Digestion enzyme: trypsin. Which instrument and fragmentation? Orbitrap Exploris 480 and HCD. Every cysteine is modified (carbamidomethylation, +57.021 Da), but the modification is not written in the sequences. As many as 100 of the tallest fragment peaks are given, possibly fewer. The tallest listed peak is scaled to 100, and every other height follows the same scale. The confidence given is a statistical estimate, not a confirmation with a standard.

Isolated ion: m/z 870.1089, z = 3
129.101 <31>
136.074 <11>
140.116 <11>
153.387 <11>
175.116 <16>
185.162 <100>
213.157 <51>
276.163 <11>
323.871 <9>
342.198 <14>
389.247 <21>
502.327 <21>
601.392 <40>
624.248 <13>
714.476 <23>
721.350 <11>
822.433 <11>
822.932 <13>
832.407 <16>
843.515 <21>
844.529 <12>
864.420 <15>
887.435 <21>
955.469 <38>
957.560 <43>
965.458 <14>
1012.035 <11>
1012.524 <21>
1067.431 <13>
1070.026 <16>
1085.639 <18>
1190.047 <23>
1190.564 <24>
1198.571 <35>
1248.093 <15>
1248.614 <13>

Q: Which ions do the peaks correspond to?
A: 175.116 is y1, 276.163 is y2, 389.247 is y3, 502.327 is y4, 601.392 is y5, 714.476 is y6, 843.515 is y7, 957.560 is y8, 1085.639 is y9, 822.433 is y14++, 955.469 is y16++, 1198.571 is y20++, 1248.093 is y21++, 832.407 is y21+++, 213.157 is b2, 342.198 is b3, 965.458 is b8, 1190.047 is y20-NH3++, 185.162 is a2, 864.420 is prec-NH3+++, 822.932 is y14++ isotope

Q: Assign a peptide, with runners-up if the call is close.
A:
  IVEEDLHEAQDEDKNEIVIITR [very high]